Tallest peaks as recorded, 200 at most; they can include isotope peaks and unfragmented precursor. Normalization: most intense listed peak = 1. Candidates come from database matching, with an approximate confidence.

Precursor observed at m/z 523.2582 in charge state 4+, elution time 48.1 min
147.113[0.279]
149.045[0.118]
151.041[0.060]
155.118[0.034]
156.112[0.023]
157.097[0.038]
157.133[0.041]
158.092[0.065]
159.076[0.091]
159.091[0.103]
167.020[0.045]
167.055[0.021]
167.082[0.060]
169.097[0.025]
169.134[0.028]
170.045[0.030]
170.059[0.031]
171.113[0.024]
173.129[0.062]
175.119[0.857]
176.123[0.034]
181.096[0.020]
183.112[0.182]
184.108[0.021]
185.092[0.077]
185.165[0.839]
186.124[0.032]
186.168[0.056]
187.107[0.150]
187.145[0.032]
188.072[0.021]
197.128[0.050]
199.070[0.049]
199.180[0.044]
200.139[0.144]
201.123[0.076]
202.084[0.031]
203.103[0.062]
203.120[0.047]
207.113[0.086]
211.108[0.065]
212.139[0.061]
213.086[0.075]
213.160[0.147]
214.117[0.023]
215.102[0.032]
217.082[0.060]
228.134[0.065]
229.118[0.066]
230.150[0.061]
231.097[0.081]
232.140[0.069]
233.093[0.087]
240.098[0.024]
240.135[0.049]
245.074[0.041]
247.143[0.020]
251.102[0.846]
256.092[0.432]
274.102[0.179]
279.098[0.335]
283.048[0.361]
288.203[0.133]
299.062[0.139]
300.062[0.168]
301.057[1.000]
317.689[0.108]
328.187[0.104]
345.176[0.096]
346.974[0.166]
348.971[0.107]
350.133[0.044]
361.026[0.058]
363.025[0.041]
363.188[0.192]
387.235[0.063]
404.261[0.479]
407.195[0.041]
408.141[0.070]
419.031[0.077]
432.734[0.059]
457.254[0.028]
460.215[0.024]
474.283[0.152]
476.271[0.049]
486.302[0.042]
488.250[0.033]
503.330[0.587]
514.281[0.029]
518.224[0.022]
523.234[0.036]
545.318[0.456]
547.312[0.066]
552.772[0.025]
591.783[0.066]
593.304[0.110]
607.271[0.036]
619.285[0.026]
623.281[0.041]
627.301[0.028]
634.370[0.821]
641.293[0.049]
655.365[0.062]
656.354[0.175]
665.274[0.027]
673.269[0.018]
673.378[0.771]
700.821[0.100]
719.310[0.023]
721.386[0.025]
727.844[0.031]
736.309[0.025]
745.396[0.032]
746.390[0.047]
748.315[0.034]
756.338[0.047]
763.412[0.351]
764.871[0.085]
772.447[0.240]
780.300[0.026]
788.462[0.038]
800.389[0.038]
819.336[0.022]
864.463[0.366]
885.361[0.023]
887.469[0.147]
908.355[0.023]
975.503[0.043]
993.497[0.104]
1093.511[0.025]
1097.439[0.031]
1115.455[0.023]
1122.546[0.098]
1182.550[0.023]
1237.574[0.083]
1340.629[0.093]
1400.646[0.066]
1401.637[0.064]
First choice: VLDYAKYDEETEMVTKR
Certainty: near certain, 99%
Mods: none | Calculated mass: 2089.0038 Da | Mass error: -0.0 ppm | Explained intensity: 35% | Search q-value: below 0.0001 | Protein: Mannose-6-phosphate isomerase family protein (BG04_3431, A0A0B6AD72) | Position in protein: 346-362 | Precursor neutral mass: 2089.004 Da
Peaks accounted for:
| m/z | ion |
|---|---|
| 175.12 | y1+ |
| 185.17 | a2+ |
| 634.37 | y5+ |
| 503.33 | y4+ |
| 404.26 | y3+ |
| 864.46 | y7+ |
| 763.41 | y6+ |
| 213.16 | b2+ |
| 317.69 | y5++ |
| 993.50 | y8+ |
| 328.19 | b3+ |
| 700.82 | y11++ |
| 1122.55 | y9+ |
| 764.87 | y12++ |
| 1237.57 | y10+ |
| 408.14 | internal YDE |
| 1400.65 | y11+ |
| 158.09 | y1-NH3+ |
| 387.24 | y3-NH3+ |
| 432.73 | y7++ |
| 186.17 | a2+ 13C |
| 746.39 | y6-NH3+ |
| 350.13 | internal DYA |
| 486.30 | y4-NH3+ |
| 407.20 | internal KYD |
| 800.39 | y13++ |
| 176.12 | y1+ 13C |
| 488.25 | y8-H2O++ |
| 745.40 | y6-H2O+ |
| 619.29 | y10++ |
| 552.77 | y9-H2O++ |

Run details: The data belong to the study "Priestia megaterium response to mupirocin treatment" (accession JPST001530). organism=Priestia megaterium NBRC 15308 = ATCC 14581. Conditions of this sample: strain: NBRC 15308 (ATCC 14581). Proteins were subjected to digestion with trypsin. Which instrument? Q Exactive.